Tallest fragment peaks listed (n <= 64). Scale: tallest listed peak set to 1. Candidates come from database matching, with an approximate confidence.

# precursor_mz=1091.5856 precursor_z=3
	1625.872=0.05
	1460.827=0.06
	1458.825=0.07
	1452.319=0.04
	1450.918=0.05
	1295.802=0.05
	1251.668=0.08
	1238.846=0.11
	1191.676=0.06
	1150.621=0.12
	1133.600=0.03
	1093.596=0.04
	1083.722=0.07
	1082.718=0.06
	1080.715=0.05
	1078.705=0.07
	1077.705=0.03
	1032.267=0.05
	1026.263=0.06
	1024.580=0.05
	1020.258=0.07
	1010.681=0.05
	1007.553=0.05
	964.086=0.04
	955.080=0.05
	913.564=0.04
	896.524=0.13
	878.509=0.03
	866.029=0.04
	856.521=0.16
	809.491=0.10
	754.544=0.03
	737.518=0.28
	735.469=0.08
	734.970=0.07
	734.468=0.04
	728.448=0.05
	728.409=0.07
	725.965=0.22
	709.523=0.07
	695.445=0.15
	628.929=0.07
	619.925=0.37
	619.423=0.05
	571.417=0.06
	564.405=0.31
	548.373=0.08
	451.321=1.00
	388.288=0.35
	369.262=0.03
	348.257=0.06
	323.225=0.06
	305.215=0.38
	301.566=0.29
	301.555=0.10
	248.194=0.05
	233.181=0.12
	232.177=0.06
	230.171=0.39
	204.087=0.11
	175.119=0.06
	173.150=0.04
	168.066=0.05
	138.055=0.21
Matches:
1) (+304.21)-K(+304.21)K(+304.21)S(+79.97)PDFNLTGS(+79.97)QSNMLK(+304.21) selected as M+1 (prob. 0.98)
Modifications: a TMTpro tag on the N-terminus, a TMTpro tag on K1, a TMTpro tag on K2, phosphorylation on S3, phosphorylation on S11 and a TMTpro tag on K17 | Bond coverage: 7 of 16 | Protein's organism: Mus musculus | Observed mass: 3271.735 Da (M+1 peak)
Annotated peaks: 305.22: tag ion, 369.26: b1²⁺, 451.32: y1, 564.41: y2, 619.93: b3-H3PO4²⁺, 695.45: y3, 709.52: a1, 725.97: b5-H3PO4²⁺, 737.52: b1, 809.49: y4, 856.52: b7-H3PO4²⁺, 878.51: y5-H2O, 896.52: y5, 1007.55: y6-NH3, 1024.58: y6, 1093.60: y7-H3PO4, 1150.62: y8-H3PO4, 1238.85: b3-H3PO4, 1251.67: y9-H3PO4, 1450.92: b5-H3PO4, 1625.87: y12-H3PO4

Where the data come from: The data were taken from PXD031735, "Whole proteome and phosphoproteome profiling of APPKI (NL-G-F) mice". The sample derives from Mus musculus. The peptides come from proteins digested with trypsin. MS instrument: Q Exactive HF | fragmentation: HCD.